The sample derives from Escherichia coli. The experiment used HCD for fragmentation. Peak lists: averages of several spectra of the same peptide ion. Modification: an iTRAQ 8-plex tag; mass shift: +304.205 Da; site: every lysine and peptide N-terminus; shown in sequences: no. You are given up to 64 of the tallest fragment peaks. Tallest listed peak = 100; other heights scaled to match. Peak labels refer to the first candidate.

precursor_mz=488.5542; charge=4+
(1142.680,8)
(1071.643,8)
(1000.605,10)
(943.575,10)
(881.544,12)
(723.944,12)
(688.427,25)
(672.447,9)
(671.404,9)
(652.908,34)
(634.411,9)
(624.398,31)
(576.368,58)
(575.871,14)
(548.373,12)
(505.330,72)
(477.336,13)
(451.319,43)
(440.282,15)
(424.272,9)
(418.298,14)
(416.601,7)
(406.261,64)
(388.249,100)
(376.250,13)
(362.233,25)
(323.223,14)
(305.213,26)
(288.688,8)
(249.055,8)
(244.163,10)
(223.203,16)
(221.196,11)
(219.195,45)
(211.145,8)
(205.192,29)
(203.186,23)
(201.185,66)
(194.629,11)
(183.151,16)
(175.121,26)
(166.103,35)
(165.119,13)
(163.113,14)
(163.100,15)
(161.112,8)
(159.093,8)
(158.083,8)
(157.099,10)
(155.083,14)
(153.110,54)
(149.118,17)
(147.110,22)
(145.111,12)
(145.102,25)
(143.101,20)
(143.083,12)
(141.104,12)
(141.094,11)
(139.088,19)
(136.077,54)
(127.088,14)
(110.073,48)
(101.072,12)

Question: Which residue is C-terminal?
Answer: Lysine (K).

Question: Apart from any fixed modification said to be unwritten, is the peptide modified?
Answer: No, nothing to report.

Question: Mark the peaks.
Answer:
136.077,imm. Y
305.213,intact tag
406.261,b1
416.601,y8^3
424.272,internal GPLR
451.319,y1
477.336,a2
505.330,b2
548.373,a3
575.871,y7^2
576.368,b3
624.398,y8^2
634.411,internal PLRPLG
652.908,y9^2
671.404,y3
688.427,y10^2
723.944,y11^2
881.544,y5

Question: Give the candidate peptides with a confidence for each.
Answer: TVAAGPLRPLGYK
Probability correct: 99%

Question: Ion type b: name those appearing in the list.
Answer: b1, b2 and b3.